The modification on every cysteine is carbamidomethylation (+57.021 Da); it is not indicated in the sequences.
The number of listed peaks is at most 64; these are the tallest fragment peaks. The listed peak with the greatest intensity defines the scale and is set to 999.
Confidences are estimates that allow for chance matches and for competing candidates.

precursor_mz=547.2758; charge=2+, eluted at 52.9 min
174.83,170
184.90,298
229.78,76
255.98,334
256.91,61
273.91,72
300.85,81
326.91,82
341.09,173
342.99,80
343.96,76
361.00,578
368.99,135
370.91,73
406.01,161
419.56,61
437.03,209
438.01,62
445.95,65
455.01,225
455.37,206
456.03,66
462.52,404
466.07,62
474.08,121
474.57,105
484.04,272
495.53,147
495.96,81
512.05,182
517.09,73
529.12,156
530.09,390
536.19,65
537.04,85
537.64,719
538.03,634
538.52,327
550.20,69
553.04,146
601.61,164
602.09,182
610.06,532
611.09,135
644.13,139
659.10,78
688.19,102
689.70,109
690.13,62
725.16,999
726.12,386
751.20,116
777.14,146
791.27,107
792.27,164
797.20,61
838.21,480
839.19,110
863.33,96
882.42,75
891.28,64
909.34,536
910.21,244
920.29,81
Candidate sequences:
  LAALDGFCAR, probability 99%
PTMs: only the fixed ones
Elemental formula: C47H76N14O14S
Theoretical neutral mass: 1092.5386 Da
Cleavages seen: 7 of 9
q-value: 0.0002
Order not shown by the fragments: L1-A2, C8-A9
Ions assigned:
ion	m/z
y1	174.83
y3	406.01
y4	553.04
y5	610.06
y6	725.16
y7	838.21
y7^2	419.56
y8	909.34
y8^2	455.01
b2	184.90
b3	255.98
b4	368.99
b5	484.04
b7	688.19
y4-17	536.19
b5-18	466.07
a4	341.09
precursor-18^2	538.03
y5 iso1	611.09
y6 iso1	726.12
y7 iso1	839.19
y8 iso1	910.21

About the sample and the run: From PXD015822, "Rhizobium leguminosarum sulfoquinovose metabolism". Species sampled: Rhizobium cf. leguminosarum. The sample: material: whole cell lysate; treatment: sulfoquinovose. For digestion, trypsin was used. Spectra from LTQ Orbitrap Elite, fragmentation method CID. Fragment tolerance: 0.5 m/z.